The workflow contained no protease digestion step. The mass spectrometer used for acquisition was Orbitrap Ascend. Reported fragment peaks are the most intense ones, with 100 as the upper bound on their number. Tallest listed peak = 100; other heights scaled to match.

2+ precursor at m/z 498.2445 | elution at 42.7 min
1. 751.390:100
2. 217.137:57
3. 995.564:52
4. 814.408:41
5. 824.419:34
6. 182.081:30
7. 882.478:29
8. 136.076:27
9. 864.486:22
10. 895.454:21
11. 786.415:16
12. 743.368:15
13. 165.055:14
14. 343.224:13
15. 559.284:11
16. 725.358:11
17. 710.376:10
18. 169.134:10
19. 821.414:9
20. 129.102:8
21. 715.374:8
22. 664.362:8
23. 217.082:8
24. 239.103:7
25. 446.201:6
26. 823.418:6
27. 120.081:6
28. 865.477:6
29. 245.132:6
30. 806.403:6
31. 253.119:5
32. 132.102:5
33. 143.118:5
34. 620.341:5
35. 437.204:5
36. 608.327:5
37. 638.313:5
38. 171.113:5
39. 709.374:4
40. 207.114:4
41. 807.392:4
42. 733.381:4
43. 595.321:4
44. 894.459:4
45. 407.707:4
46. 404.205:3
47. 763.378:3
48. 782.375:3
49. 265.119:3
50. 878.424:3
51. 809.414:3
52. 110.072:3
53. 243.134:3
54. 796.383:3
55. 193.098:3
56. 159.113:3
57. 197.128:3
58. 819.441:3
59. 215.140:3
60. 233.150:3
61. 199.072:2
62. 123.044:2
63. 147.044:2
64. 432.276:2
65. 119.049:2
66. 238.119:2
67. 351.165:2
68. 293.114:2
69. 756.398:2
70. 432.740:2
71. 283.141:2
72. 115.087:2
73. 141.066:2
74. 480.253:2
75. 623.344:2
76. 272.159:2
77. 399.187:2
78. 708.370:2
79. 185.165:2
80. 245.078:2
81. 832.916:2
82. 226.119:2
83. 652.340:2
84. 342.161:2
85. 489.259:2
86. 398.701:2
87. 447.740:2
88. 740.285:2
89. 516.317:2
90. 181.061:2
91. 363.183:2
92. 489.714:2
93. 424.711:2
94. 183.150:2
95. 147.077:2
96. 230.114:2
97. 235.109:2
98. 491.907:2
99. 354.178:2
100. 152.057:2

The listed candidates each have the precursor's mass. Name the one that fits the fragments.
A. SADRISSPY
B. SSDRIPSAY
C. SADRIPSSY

Final answer: B, SSDRIPSAY. The counts of b and y ions that match are 3 for A, 9 for B and 3 for C.

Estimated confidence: 0.99
Peak identities:
* 136.076 = Imm-Y
* 147.077 = a2+
* 182.081 = y1+
* 235.109 = y2-H2O+
* 253.119 = y2+
* 363.183 = b7-H2O++
* 398.701 = b8-H2O++
* 407.707 = b8++
* 437.204 = y4+
* 446.201 = b4+
* 559.284 = b5+
* 715.374 = a7+
* 725.358 = b7-H2O+
* 743.368 = b7+
* 786.415 = a8+
* 814.408 = b8+
* 821.414 = y7+